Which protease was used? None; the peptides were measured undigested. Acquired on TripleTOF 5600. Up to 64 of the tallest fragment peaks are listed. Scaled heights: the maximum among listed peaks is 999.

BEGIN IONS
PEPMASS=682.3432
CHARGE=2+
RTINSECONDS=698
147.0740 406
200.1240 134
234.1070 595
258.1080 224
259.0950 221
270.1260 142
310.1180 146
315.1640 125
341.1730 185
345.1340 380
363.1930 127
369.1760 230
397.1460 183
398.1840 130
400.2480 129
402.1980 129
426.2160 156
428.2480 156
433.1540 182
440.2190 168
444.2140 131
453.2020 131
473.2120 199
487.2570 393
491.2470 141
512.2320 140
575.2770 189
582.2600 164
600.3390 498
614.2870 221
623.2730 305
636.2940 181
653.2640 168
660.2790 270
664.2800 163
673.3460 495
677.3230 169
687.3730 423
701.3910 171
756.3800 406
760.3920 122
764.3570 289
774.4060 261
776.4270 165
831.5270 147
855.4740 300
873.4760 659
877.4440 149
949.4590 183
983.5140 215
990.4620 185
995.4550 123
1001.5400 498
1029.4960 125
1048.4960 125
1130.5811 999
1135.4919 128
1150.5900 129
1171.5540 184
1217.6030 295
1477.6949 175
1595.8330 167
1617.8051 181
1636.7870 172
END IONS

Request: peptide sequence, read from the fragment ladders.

The precursor ion (m/z 682.3432, charge 2+) has a neutral mass of 1362.672 Da.

The y ions, taken from the C-terminus, build up from water plus a proton (19.018):
y1 147.0740: +128.0562 = Q
y2 234.1070: +87.0330 = S
y(n) 677.3230: +443.2160 = a stretch that the mass alone does not identify
y(n) 764.3570: +87.0340 = S
y(n) 877.4440: +113.0870 = L/I
Last y ion to MH+: 486.24 = a stretch that the mass alone does not identify

Series: b; read from: N-terminus; start: a proton (1.007):
b(n) 487.2570: +486.2497 = a stretch that the mass alone does not identify
b(n) 600.3390: +113.0820 = L/I
b(n) 687.3730: +87.0340 = S
b(n) 774.4060: +87.0330 = S
b(n) 873.4760: +99.0700 = V
b(n) 1001.5400: +128.0640 = Q
b(n) 1130.5811: +129.0411 = E
b(n) 1217.6030: +87.0219 = S
The gap from the last b ion to the whole peptide (MH+, less water) is 128.07, which corresponds to Q

Putting the steps together: (486.2497 Da)LSSVQESQ. This is not a full sequence. Any L could be I.

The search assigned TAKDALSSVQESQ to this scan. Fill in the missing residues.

TAKDA weighs 486.244, for the gap of 486.2497.
Total: 1362.663 Da calculated, 1362.672 Da from the precursor.

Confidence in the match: 99%
Peak labels:
m/z 147.0740: y1
m/z 234.1070: y2
m/z 677.3230: y6
m/z 764.3570: y7
m/z 877.4440: y8
m/z 487.2570: b5
m/z 600.3390: b6
m/z 687.3730: b7
m/z 774.4060: b8
m/z 873.4760: b9
m/z 1001.5400: b10
m/z 1130.5811: b11
m/z 1217.6030: b12
m/z 345.1340: y3-H2O
m/z 473.2120: y4-H2O
m/z 660.2790: y6-NH3
m/z 756.3800: b8-H2O
m/z 855.4740: b9-H2O
m/z 428.2480: b9-H2O^2
m/z 983.5140: b10-H2O
m/z 673.3460: prec-H2O^2
m/z 258.1080: internal-QE
m/z 315.1640: internal-AKD
m/z 402.1980: internal-SSVQ
m/z 444.2140: internal-SVQE